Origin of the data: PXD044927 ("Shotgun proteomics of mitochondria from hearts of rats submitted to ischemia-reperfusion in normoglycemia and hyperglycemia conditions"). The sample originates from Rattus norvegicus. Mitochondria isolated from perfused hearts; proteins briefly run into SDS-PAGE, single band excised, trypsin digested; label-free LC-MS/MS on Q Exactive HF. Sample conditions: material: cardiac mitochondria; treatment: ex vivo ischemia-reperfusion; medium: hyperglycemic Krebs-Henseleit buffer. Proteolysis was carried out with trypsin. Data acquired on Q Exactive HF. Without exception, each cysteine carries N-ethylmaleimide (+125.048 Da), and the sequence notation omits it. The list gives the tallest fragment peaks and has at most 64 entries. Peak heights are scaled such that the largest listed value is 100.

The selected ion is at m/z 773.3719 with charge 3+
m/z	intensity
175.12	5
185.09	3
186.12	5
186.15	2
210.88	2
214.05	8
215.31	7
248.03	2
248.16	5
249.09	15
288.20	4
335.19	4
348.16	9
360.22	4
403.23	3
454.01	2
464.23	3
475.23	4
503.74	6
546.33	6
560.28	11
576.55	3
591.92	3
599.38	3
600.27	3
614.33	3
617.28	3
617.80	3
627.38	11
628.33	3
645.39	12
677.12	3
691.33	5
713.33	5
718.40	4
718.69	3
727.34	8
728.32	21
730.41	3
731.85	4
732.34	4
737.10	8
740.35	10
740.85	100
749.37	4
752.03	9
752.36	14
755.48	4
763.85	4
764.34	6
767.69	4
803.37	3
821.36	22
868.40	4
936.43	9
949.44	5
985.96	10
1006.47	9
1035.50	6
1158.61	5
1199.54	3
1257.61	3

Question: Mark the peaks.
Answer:
y2+ +TK	248.16
y3+ +S	335.19
y4+ +E	464.23
y7+ +GNE	764.34
y8+ +G	821.36
y9+ +K	949.44
y9++	475.23
y10+ +G	1006.47
y10++	503.74
y11++ +L	560.28
y12++ +D	617.80
y17++	936.43
y18++ +V	985.96
y19++ +V	1035.50
b2+ +TM[Oxidation]	249.09
b3+ +V	348.16
b6+ +VHE	713.33
b10+	1199.54
b10++	600.27
b13++ +LGK	749.37
b2-CH4SO+	185.09
b13-NH3++	740.85
parent-CH4SO+++	752.03
parent-NH3+++	767.69
GK internal	186.12
parent-CH4SO+++ iso1	752.36

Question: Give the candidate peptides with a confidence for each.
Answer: TM[Oxidation]VVHEKQDDLGKGGNEESTK (0.99)

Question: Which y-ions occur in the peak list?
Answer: y2, y3, y4, y7, y8, y9, y10, y11, y12, y17, y18 and y19.

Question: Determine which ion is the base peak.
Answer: The signal at m/z 740.85 is annotated b13-NH3++: the first 13 residues (TMVVHEKQDDLGK), charge 2+ after loss of ammonia.

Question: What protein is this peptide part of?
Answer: Superoxide dismutase [Cu-Zn] (Sod1, P07632), residues 117 to 137.

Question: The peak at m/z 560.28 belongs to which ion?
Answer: At m/z 560.28: y11++, corresponding to the last 11 residues (LGKGGNEESTK), charge 2+.